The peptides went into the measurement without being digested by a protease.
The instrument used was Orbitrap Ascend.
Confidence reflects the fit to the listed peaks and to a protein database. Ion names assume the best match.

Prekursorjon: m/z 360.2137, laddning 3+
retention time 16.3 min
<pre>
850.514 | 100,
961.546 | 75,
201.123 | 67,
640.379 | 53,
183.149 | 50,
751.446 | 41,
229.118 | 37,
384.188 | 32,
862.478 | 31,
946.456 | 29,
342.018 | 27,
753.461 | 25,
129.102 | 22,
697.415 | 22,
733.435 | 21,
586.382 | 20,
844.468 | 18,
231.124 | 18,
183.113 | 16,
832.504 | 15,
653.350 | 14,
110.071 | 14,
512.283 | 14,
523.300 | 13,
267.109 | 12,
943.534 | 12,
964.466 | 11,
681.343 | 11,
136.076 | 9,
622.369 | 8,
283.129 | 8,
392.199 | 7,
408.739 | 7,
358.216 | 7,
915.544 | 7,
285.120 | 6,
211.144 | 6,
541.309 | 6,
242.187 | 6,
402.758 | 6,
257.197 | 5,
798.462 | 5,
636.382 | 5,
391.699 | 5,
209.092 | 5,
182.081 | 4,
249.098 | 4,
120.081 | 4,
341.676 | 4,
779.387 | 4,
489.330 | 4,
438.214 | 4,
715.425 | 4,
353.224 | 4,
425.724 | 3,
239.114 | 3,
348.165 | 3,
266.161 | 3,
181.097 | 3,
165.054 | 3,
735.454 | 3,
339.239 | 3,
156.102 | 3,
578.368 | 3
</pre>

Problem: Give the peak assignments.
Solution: 384.188 [y3], 512.283 [y4], 640.379 [y5], 753.461 [y6], 850.514 [y7], 229.118 [b2], 832.504 [b7], 961.546 [b8], 622.369 [y5-H2O], 735.454 [y6-H2O], 943.534 [b8-H2O], 201.123 [a2], 183.149 [int. PI-CO], 211.144 [int. PI], 239.114 [int. HE-CO], 242.187 [int. IK], 249.098 [int. HE-H2O], 257.197 [int. KK], 266.161 [int. KH], 267.109 [int. HE], 339.239 [int. PIK], 523.300 [int. KKHE], 733.435 [int. PIKKHE], 110.071 [imm. H]

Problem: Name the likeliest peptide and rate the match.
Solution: VEPIKKHEV
How sure: 99%
Other contenders: none found

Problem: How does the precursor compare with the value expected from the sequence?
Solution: The calculated m/z is 360.2134, so the error is +0.9 ppm.

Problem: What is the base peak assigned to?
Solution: The signal at m/z 850.514 corresponds to y7, namely the last 7 residues (PIKKHEV), charge 1+.